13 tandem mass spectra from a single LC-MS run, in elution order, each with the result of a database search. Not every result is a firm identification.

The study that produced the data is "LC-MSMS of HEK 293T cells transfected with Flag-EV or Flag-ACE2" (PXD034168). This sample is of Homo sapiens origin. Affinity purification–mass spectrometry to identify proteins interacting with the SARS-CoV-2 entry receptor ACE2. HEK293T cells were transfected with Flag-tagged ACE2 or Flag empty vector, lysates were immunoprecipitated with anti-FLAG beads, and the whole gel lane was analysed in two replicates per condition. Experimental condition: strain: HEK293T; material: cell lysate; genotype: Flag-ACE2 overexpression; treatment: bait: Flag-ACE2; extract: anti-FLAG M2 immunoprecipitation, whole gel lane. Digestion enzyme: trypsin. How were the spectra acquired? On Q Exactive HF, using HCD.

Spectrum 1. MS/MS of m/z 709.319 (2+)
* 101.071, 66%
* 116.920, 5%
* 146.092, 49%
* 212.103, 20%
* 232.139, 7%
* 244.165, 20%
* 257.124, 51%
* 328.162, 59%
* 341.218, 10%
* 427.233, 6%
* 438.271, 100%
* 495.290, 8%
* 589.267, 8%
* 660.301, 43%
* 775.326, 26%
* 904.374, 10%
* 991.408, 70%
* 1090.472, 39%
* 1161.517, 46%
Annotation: 232.139 = y2 +GR, 589.267 = y6, 660.301 = y7 +A, 775.326 = y8 +D, 904.374 = y9 +E, 991.408 = y10 +S, 1090.472 = y11 +V, 1161.517 = y12 +A, 257.124 = b2 +(cam)-AQ, 328.162 = b3 +A, 427.233 = b4 +V, 101.071 = a1
Proposed peptides:
  (cam)-AQAVSEDAGGNEGR - likely
Neutral mass: 1416.623 Da

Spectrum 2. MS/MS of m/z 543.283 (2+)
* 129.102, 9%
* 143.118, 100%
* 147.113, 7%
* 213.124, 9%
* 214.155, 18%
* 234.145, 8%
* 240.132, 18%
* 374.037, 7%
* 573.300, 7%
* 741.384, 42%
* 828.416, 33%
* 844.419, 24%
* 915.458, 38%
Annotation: 147.113 = y1 +K, 234.145 = y2 +S, 741.384 = y6, 828.416 = y7 +S, 129.102 = y1-H2O, 240.132 = b2-NH3
Proposed peptides:
  KQSKYESSK with an M+1 precursor - very likely
Modified residues: none; Chemical formula: C46H77N13O17; Share of listed intensity explained: 37%; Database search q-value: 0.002; Taxon: Homo sapiens; Neutral mass: 1084.551 Da (M+1 peak)

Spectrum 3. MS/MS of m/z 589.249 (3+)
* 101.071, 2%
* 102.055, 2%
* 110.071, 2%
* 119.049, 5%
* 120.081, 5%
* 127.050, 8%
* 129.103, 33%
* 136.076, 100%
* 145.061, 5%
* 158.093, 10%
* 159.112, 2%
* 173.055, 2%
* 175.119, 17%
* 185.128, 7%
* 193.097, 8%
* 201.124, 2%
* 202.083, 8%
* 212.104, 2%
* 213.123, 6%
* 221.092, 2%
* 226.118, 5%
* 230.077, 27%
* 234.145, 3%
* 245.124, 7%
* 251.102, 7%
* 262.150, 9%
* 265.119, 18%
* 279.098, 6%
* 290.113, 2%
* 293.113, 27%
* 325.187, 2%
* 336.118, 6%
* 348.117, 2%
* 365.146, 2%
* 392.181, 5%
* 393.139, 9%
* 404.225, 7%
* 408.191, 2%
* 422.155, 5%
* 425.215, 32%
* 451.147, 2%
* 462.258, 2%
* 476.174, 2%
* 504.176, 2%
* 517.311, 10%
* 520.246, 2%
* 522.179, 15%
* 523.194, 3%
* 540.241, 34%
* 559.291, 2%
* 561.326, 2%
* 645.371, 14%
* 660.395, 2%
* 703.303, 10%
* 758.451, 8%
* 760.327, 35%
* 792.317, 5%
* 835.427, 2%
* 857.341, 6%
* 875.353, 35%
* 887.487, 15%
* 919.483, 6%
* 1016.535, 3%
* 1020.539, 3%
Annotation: 175.119 = y1 +R, 262.150 = y2 +S, 425.215 = y3 +Y, 540.241 = y4 +D, 703.303 = y5 +Y, 760.327 = y6 +G, 875.353 = y7 +D, 230.077 = b2 +(cam)-GD, 393.139 = b3 +Y, 522.179 = b4 +E, 792.317 = b7 +VNG, 158.093 = y1-NH3, 245.124 = y2-NH3, 408.191 = y3-NH3, 857.341 = y7-H2O, 504.176 = b4-H2O, 202.083 = a2, 365.146 = a3, 145.061 = int. DG-CO, 173.055 = int. DG, 193.097 = int. GY-CO, 221.092 = int. GY, 251.102 = int. YS, 265.119 = int. YE-CO, 279.098 = int. DY, 293.113 = int. YE, 336.118 = int. DGY, 392.181 = int. YEV, 451.147 = int. DGYD, 102.055 = E immonium, 136.076 = Y immonium
Proposed peptides:
  (cam)-GDYEVNGVDGYDYSR - likely
Neutral mass: 1764.725 Da

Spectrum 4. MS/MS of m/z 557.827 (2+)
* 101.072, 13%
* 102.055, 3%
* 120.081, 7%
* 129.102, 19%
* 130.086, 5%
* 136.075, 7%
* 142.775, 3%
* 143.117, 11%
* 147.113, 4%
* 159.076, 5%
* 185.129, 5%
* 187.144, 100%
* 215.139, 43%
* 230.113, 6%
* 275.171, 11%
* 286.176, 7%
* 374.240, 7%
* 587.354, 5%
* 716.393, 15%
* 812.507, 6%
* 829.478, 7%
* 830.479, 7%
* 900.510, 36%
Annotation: 147.113 = y1 +K, 275.171 = y3 +GA, 374.240 = y4 +V, 587.354 = y6 +NV, 716.393 = y7 +E, 829.478 = y8 +L, 900.510 = y9 +A, 215.139 = b2 +TL, 286.176 = b3 +A, 129.102 = y1-H2O, 130.086 = y1-NH3, 187.144 = a2, 185.129 = int. LA, 102.055 = E immonium, 830.479 = y8 iso1
Proposed peptides:
  TLALENVVGAK - near certain
Modified residues: none; Chemical formula: C49H87N13O16; Share of listed intensity explained: 82%; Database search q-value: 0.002; Taxon: Homo sapiens; Neutral mass: 1113.639 Da; Cleavage: one end was not made by the enzyme

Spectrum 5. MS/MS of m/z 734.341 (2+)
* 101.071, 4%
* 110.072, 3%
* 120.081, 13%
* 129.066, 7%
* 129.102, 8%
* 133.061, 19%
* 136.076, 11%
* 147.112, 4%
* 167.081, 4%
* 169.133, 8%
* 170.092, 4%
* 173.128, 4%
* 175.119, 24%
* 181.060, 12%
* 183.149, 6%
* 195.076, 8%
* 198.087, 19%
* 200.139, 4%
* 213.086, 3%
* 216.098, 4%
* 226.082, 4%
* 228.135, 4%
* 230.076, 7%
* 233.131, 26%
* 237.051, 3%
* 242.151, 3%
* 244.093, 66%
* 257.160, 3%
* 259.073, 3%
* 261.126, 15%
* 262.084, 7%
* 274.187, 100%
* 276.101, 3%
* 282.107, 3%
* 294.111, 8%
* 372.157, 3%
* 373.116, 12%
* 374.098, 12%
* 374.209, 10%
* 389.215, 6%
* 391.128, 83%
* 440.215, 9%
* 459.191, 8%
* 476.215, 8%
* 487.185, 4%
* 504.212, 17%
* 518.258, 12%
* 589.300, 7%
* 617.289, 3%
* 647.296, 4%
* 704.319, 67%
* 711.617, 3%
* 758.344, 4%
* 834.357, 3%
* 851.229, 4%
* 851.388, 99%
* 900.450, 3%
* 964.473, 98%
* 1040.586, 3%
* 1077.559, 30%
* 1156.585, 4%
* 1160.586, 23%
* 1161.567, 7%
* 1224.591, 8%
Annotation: 175.119 = y1 +R, 274.187 = y2 +V, 389.215 = y3 +D, 518.258 = y4 +E, 647.296 = y5 +E, 704.319 = y6 +G, 851.388 = y7 +F, 964.473 = y8 +L, 1077.559 = y9 +I, 1224.591 = y10 +M(ox), 244.093 = b2 +N(deam)Q, 391.128 = b3 +M(ox), 504.212 = b4 +I, 617.289 = b5 +L, 257.160 = y2-NH3, 834.357 = y7-NH3, 1160.586 = y10-CH4SO, 226.082 = b2-H2O, 373.116 = b3-H2O, 374.098 = b3-NH3, 440.215 = b4-CH4SO, 487.185 = b4-NH3, 216.098 = a2, 476.215 = a4, 589.300 = a5, 233.131 = int. M(ox)I-CO, 261.126 = int. M(ox)I, 276.101 = int. QM(ox), 374.209 = int. M(ox)IL, 101.071 = Q immonium, 120.081 = F immonium
Proposed peptides:
  N(deam)QM(ox)ILFGEEDVR - likely
  NQ(deam)M(ox)ILFGEEDVR - long shot
Positional isomers that this scan does not fully resolve.
Taxon: Homo sapiens; Neutral mass: 1466.667 Da

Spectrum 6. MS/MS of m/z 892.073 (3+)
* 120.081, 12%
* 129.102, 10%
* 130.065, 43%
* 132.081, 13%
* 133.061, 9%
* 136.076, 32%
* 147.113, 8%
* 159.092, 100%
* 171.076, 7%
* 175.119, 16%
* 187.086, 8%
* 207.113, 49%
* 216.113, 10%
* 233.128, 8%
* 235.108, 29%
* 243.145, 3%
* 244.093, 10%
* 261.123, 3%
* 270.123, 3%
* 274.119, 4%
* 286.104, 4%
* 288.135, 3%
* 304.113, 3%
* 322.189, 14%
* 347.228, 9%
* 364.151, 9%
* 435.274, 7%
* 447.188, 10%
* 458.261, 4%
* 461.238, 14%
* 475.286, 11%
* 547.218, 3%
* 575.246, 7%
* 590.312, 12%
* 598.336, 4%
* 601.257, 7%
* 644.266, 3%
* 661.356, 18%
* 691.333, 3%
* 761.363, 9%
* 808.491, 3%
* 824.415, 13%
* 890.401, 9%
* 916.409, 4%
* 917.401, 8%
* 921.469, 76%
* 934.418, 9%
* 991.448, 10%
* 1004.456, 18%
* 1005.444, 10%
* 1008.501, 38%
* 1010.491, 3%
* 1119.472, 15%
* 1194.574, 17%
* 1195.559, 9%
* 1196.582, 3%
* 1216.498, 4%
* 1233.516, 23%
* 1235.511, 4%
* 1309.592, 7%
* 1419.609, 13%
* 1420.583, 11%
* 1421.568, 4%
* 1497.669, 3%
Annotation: 147.113 = y1 +K, 347.228 = y3 +SI, 475.286 = y4 +Q, 590.312 = y5 +D, 661.356 = y6 +A, 824.415 = y7 +Y, 921.469 = y8 +P, 461.238 = y8^2+, 1008.501 = y9 +S, 1194.574 = y10 +W, 1309.592 = y11 +D, 1497.669 = y13 +ST, 244.093 = b2 +DQ, 601.257 = b5 +NKN(deam), 934.418 = b8 +SFV, 991.448 = b9 +G, 129.102 = y1-H2O, 458.261 = y4-NH3, 235.108 = b4-NH3^2+, 916.409 = b8-H2O, 917.401 = b8-NH3, 233.128 = int. PY-CO, 243.145 = int. NK, 261.123 = int. PY, 274.119 = int. WS, 286.104 = int. STD-H2O, 304.113 = int. STD, 447.188 = int. PYAD, 575.246 = int. PYADQ, 120.081 = F immonium, 136.076 = Y immonium, 159.092 = W immonium
Proposed peptides:
  DQNKN(deam)SFVGWSTDWSPYADQSIK - toss-up
  DQN(deam)KNSFVGWSTDWSPYADQSIK - toss-up
Positional isomers that this scan does not fully resolve.
Taxon: Homo sapiens; Neutral mass: 2673.197 Da

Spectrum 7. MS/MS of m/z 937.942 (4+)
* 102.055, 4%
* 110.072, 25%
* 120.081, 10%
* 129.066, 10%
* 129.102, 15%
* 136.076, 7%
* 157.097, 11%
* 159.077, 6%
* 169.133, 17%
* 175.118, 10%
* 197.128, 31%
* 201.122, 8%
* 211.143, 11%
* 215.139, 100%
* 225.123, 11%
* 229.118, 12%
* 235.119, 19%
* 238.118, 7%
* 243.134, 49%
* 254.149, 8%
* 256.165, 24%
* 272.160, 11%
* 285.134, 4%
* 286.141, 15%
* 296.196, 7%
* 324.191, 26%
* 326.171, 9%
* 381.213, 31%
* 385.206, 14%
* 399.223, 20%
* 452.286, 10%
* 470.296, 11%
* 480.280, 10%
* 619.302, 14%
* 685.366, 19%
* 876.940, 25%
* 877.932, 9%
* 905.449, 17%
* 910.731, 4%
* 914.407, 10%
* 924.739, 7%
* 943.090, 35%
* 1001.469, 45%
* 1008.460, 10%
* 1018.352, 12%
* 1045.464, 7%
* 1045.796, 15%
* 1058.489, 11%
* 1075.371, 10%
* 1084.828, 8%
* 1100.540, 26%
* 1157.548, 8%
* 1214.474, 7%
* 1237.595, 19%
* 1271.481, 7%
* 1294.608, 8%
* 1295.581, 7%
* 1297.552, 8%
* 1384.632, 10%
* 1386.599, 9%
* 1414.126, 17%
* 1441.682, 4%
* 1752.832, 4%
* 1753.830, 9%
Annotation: no assignments
Proposed peptides: no reliable match
Neutral mass: 3747.739 Da

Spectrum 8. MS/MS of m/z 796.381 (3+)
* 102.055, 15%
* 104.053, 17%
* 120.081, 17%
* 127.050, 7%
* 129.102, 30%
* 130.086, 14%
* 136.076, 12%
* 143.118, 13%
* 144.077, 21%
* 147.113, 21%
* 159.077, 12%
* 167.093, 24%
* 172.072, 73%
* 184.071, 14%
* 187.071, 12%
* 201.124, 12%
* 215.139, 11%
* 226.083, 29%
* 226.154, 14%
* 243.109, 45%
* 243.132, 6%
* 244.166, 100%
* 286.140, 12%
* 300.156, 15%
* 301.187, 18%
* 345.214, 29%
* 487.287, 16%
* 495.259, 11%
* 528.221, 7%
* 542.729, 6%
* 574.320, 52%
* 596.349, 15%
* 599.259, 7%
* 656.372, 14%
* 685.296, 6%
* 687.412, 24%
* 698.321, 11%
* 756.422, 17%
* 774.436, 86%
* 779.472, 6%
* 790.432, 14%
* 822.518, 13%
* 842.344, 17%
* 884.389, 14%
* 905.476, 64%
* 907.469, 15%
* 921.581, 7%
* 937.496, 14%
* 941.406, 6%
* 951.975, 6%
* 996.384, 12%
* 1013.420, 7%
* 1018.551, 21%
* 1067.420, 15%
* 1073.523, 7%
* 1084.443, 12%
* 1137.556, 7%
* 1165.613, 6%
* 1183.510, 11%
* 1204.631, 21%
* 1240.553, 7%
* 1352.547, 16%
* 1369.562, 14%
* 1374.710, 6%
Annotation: 147.113 = y1 +K, 244.166 = y2 +P, 345.214 = y3 +T, 487.287 = y5 +AA, 574.320 = y6 +S, 687.412 = y7 +L, 774.436 = y8 +S, 905.476 = y9 +M, 1018.551 = y10 +I, 1204.631 = y12 +GE, 1374.710 = y14 +AV, 172.072 = b2 +NG, 243.109 = b3 +A, 1013.420 = b9, 1084.443 = b10 +A, 542.729 = b10^2+, 1183.510 = b11 +V, 1240.553 = b12 +G, 1369.562 = b13 +E, 685.296 = b13^2+, 129.102 = y1-H2O, 130.086 = y1-NH3, 226.154 = y2-H2O, 756.422 = y8-H2O, 226.083 = b3-NH3, 996.384 = b9-NH3, 1067.420 = b10-NH3, 1352.547 = b13-NH3, 842.344 = b16-NH3^2+, 144.077 = a2, 159.077 = int. SA, 187.071 = int. EG, 201.124 = int. SL, 215.139 = int. EI-CO, 243.132 = int. EI, 286.140 = int. VGE, 300.156 = int. EAV, 528.221 = int. EGFH(cam), 102.055 = E immonium, 104.053 = M immonium, 120.081 = F immonium
Proposed peptides:
  NGANEGFH(cam)EAVGEIMSLSAATPK - toss-up
  NGANEGFHE(cam)AVGEIMSLSAATPK - long shot
  NGANE(cam)GFHEAVGEIMSLSAATPK - long shot
Positional isomers that this scan does not fully resolve.
Neutral mass: 2386.121 Da

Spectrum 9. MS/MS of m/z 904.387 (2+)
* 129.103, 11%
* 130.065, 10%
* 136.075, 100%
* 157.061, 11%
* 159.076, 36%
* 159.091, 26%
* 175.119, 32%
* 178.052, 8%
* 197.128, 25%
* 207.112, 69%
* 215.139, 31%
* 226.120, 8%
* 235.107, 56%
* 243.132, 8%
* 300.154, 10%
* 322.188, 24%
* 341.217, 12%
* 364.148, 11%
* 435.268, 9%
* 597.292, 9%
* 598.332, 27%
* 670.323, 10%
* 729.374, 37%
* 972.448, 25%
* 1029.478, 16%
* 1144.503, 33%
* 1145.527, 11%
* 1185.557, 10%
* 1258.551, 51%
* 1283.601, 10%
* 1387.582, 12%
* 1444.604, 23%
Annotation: 175.119 = y1 +R, 322.188 = y2 +F, 435.268 = y3 +L, 598.332 = y4 +Y, 729.374 = y5 +M, 1029.478 = y7 +NE(cam), 1144.503 = y8 +D, 1258.551 = y9 +N, 1444.604 = y10 +W, 235.107 = b2 +AY, 364.148 = b3 +E, 207.112 = a2, 136.075 = Y immonium, 159.091 = W immonium
Proposed peptides:
  AYEWNDNE(cam)MYLFR - toss-up
  AYEWND(cam)NEMYLFR - long shot
Positional isomers that this scan does not fully resolve.
Neutral mass: 1806.759 Da

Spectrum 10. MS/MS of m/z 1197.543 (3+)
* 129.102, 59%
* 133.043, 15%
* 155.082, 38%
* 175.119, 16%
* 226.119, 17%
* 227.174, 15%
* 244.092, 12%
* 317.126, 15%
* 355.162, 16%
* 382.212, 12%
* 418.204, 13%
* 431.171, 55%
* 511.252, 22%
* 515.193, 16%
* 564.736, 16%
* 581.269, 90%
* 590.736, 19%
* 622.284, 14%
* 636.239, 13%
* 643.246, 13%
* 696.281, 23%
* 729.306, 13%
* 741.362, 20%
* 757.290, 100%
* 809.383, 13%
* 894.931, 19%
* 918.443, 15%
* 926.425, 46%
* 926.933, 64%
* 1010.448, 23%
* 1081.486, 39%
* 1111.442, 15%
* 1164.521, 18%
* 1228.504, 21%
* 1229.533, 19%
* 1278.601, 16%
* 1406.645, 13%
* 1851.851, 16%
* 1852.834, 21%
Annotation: 175.119 = y1 +R, 418.204 = y3 +NE, 581.269 = y4 +Y, 696.281 = y5 +D, 809.383 = y6 +L, 1010.448 = y8 +NS, 1081.486 = y9 +A, 1228.504 = y10 +M(ox), 1851.851 = y16, 926.425 = y16^2+, 317.126 = b2 +(cam)-VC(cam), 431.171 = b3 +N, 643.246 = b5 +PD, 757.290 = b6 +N, 1111.442 = b9 +PQE, 1164.521 = y10-CH4SO, 1406.645 = y12-CH4SO, 129.102 = a1, 155.082 = int. PG, 226.119 = int. PQ, 227.174 = int. LL, 244.092 = int. NE, 355.162 = int. PQE, 511.252 = int. PGLNE, 515.193 = int. PQEC(cam), 741.362 = int. PQEC(cam)LL, 133.043 = C(cam) immonium, 926.933 = y16^2+ iso1
Proposed peptides:
  (cam)-VC(cam)NPDNPQEC(cam)LLLEPGLNEIM(ox)ANSLDYNER - toss-up
Neutral mass: 3589.607 Da

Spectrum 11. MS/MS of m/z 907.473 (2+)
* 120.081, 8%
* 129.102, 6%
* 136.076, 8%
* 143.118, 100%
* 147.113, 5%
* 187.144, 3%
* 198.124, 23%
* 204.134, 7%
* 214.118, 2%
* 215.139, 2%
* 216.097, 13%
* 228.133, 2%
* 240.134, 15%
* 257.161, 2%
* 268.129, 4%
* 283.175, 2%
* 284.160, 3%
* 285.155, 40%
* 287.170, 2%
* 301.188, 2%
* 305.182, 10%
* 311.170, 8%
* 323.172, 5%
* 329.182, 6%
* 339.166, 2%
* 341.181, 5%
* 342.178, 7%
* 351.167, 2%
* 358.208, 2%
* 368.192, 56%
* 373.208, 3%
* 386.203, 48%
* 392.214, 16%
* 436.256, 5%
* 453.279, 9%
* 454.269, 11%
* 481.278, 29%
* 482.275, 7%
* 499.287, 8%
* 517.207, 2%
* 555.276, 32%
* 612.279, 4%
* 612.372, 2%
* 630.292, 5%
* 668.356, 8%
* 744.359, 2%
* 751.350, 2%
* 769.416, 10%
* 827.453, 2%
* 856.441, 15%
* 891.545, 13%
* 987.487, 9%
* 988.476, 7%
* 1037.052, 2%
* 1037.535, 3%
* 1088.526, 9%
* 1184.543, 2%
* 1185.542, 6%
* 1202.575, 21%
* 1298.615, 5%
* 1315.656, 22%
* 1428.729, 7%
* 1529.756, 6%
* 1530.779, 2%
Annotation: 147.113 = y1 +K, 204.134 = y2 +G, 305.182 = y3 +T, 392.214 = y4 +S, 555.276 = y5 +Y, 668.356 = y6 +I, 769.416 = y7 +T, 856.441 = y8 +S, 987.487 = y9 +M, 1088.526 = y10 +T, 1202.575 = y11 +N, 1315.656 = y12 +L, 1428.729 = y13 +I, 285.155 = b2 +(cam)-LN, 386.203 = b3 +T, 499.287 = b4 +I, 612.372 = b5 +L, 129.102 = y1-H2O, 287.170 = y3-H2O, 1185.542 = y11-NH3, 268.129 = b2-NH3, 368.192 = b3-H2O, 481.278 = b4-H2O, 143.118 = a1, 257.161 = a2, 358.208 = a3, 187.144 = int. TI-CO, 215.139 = int. TI, 216.097 = int. NT, 228.133 = int. LN, 311.170 = int. NTI-H2O, 329.182 = int. NTI, 136.076 = Y immonium
Proposed peptides:
  (cam)-LNTILNTMSTIYSTGK - likely
Neutral mass: 1812.931 Da

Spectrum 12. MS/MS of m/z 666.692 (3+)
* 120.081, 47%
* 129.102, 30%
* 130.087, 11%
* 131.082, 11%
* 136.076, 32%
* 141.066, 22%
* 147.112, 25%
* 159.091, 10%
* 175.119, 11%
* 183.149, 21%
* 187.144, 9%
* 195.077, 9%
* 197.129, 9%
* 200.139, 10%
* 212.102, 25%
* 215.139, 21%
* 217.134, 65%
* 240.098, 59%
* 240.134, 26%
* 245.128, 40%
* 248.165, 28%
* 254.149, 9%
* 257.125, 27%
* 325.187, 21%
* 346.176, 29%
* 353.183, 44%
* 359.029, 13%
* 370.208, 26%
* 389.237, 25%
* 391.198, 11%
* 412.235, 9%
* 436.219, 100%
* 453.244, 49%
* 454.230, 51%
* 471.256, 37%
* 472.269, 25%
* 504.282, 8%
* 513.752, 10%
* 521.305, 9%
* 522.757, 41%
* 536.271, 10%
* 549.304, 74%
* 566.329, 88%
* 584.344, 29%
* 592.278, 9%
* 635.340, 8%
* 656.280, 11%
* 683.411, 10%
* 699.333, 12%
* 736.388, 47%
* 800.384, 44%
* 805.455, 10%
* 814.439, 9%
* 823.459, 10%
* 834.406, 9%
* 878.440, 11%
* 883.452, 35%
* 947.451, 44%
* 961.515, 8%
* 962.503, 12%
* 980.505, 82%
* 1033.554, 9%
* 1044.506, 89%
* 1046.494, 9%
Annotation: 147.112 = y1 +K, 389.237 = y3 +LE, 536.271 = y4 +M(ox), 699.333 = y5 +Y, 800.384 = y6 +T, 947.451 = y7 +F, 1044.506 = y8 +P, 522.757 = y8^2+, 257.125 = b2 +(cam)-QA, 370.208 = b3 +L, 471.256 = b4 +T, 584.344 = b5 +I, 683.411 = b6 +V, 129.102 = y1-H2O, 130.087 = y1-NH3, 635.340 = y5-CH4SO, 736.388 = y6-CH4SO, 883.452 = y7-CH4SO, 980.505 = y8-CH4SO, 513.752 = y8-H2O^2+, 240.098 = b2-NH3, 353.183 = b3-NH3, 453.244 = b4-H2O, 454.230 = b4-NH3, 566.329 = b5-H2O, 823.459 = b8-H2O, 187.144 = int. LT-CO, 197.129 = int. LT-H2O, 215.139 = int. LT, 217.134 = int. PF-CO, 245.128 = int. PF, 346.176 = int. PFT, 120.081 = F immonium, 136.076 = Y immonium
Proposed peptides:
  (cam)-QALTIVGTLPFTYM(ox)LEK - likely
Neutral mass: 1997.054 Da

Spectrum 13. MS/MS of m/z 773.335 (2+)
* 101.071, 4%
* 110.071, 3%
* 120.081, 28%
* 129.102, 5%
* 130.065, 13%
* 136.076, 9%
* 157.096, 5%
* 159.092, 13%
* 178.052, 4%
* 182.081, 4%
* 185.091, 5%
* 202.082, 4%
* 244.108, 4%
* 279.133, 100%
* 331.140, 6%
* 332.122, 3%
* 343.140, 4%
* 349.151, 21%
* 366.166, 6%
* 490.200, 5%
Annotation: 182.081 = y1 +Y, 279.133 = y2 +P, 366.166 = y3 +S, 202.082 = b2 +NS, 349.151 = b3 +F, 331.140 = b3-H2O, 332.122 = b3-NH3, 129.102 = int. VG-CO, 157.096 = int. VG, 185.091 = int. SP, 244.108 = int. GW, 120.081 = F immonium, 136.076 = Y immonium, 159.092 = W immonium
Proposed peptides:
  NSFVGWSTDWSPY - very likely
Modified residues: none; Chemical formula: C73H92N16O22; Share of listed intensity explained: 86%; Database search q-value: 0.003; Taxon: Homo sapiens; Neutral mass: 1544.655 Da; Cleavage: one end was not made by the enzyme